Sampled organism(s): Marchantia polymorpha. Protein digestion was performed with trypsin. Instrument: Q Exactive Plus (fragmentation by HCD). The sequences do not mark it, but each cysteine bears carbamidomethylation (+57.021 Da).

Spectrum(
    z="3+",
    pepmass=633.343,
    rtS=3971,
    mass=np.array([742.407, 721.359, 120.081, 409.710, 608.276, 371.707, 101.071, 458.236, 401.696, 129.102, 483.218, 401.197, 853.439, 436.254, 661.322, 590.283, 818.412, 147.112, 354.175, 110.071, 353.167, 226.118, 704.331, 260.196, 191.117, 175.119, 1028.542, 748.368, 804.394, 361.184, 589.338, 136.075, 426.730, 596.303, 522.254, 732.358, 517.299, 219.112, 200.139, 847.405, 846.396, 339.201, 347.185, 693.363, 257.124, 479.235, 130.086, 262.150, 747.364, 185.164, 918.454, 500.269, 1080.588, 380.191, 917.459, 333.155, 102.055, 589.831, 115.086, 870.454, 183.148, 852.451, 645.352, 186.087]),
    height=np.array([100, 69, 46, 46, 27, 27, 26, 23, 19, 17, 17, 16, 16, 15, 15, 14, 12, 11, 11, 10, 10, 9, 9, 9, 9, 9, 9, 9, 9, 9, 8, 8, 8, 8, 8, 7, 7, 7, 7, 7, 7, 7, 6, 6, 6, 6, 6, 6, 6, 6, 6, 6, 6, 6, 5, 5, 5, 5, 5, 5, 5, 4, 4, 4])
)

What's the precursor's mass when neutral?
That works out to 1897.007 Da: (m/z − 1.00728) × 3.

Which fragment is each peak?
  147.112 y1+
  260.196 y2+
  517.299 y4+
  645.352 y5+
  742.407 y6+
  371.707 y6++
  479.235 b4+
  608.276 b5+
  721.359 b6+
  361.184 b6++
  818.412 b7+
  409.710 b7++
  458.236 b8++
  1028.542 b9+
  129.102 y1-H2O+
  130.086 y1-NH3+
  500.269 y4-NH3+
  852.451 y7-H2O+
  853.439 y7-NH3+
  426.730 y7-H2O++
  704.331 b6-NH3+
  401.197 b7-NH3++
  693.363 a6+
  226.118 internal-QP
  257.124 internal-QQ
  339.201 internal-PLQ
  354.175 internal-QPQ
  380.191 internal-IHE
  436.254 internal-PPLQ
  483.218 internal-PQQE
  596.303 internal-PQQEL
  101.071 imm(Q)
  102.055 imm(E)
  110.071 imm(H)

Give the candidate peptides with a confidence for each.
* NNIHELPPLQPQQELK (prob. 99%)

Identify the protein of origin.
PCI domain-containing protein (AXG93_215s1240, A0A176W3S2), residues 110 to 125; the same sequence is also encoded elsewhere (other genes: 1).

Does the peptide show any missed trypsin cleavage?
No.